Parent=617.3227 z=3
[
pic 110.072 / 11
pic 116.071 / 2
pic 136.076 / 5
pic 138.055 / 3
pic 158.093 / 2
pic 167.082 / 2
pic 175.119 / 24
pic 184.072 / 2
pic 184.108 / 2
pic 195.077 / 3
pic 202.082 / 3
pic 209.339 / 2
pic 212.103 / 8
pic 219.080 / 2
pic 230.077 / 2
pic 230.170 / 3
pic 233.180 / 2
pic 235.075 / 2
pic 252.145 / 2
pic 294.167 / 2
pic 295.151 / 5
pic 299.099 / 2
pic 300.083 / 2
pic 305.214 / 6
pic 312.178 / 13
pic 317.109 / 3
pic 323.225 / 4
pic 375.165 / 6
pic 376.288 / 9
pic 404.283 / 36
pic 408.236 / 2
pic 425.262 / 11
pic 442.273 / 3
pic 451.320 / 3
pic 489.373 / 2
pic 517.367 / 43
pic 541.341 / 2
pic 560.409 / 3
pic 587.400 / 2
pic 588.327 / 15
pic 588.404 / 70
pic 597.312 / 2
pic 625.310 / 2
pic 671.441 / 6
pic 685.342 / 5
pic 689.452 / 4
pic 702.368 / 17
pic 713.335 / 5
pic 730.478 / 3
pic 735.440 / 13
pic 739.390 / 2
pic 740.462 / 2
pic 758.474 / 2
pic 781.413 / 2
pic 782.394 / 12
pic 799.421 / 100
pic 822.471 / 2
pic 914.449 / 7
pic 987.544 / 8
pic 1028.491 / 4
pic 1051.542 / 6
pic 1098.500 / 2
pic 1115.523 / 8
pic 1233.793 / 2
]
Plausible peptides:
#1 (tmtpro)-VLAM(ox)SNDPNYLHR, probability 0.99
Modifications: a TMTpro tag on the N-terminus and oxidation on M4 | Chemical formula: C74[13C]7H129N21[15N]2O24S | Theoretical neutral mass: 1848.9477 Da | Precursor mass error: -0.8 ppm | Neutral mass: 1848.946 Da | Order not fixed by the main ion series: none
Peak identities: H immonium = 110.072, Y immonium = 136.076, y1-NH3 = 158.093, y1 = 175.119, internal SN-H2O = 184.072, internal PN-CO = 184.108, internal SN = 202.082, internal PN = 212.103, internal AM(ox) = 219.080, internal ND = 230.077, internal M(ox)S = 235.075, y2-H2O = 294.167, y2-NH3 = 295.151, internal SND-H2O = 299.099, whole tag = 305.214, y2 = 312.178, internal SND = 317.109, internal PNY = 375.165, a1 = 376.288, b1 = 404.283, y3-NH3 = 408.236, y3 = 425.262, a2 = 489.373, b2 = 517.367, a3 = 560.409, y4 = 588.327, b3 = 588.404, internal PNYLH = 625.310, b4-CH4SO = 671.441, y5-NH3 = 685.342, y5 = 702.368, b4 = 735.440, b5-CH4SO = 758.474, y6-NH3 = 782.394, y6 = 799.421, b5 = 822.471, y7 = 914.449, b7-CH4SO = 987.544, y8 = 1028.491, b7 = 1051.542, y9-NH3 = 1098.500, y9 = 1115.523

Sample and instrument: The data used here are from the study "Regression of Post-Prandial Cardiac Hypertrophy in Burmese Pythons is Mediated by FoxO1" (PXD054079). Organism: Python bivittatus. Sample conditions: material: heart ventricle tissue; mixed: pooled feeding timepoints (TMT multiplex). The enzyme used for digestion was trypsin. Acquired on Q Exactive HF-X. Fragment peaks have been charge-reduced to 1+ wherever their charge could be determined.